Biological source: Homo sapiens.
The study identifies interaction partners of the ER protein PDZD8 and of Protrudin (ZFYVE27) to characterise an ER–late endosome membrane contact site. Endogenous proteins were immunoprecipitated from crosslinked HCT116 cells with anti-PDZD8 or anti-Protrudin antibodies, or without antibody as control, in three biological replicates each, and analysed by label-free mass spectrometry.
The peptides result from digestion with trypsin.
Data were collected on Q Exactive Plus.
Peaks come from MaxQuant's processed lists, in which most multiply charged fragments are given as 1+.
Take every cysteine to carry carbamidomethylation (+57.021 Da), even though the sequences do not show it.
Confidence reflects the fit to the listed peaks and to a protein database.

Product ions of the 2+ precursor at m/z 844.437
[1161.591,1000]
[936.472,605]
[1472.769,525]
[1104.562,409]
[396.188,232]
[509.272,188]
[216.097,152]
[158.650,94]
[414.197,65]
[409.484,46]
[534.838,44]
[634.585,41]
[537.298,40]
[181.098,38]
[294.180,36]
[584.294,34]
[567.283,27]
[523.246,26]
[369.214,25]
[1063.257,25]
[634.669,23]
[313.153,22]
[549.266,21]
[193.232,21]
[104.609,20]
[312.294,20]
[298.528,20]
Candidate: TNPTIGPAPPPQGPTDK, probability 0.90
Mods: none
Calculated mass: 1686.8577 Da
Protein's organism: Homo sapiens
Precursor neutral mass: 1686.859 Da
Residues the ladder does not order: T1-N2, P7-A8, P9-K17
Identified fragments: 936.472 y9, 1104.562 y11, 1161.591 y12, 1472.769 y15, 216.097 b2, 313.153 b3, 414.197 b4, 584.294 b6, 396.188 b4-H2O, 509.272 b5-H2O, 567.283 b6-NH3, 369.214 int(PTIG), 537.298 int(PTIGPA)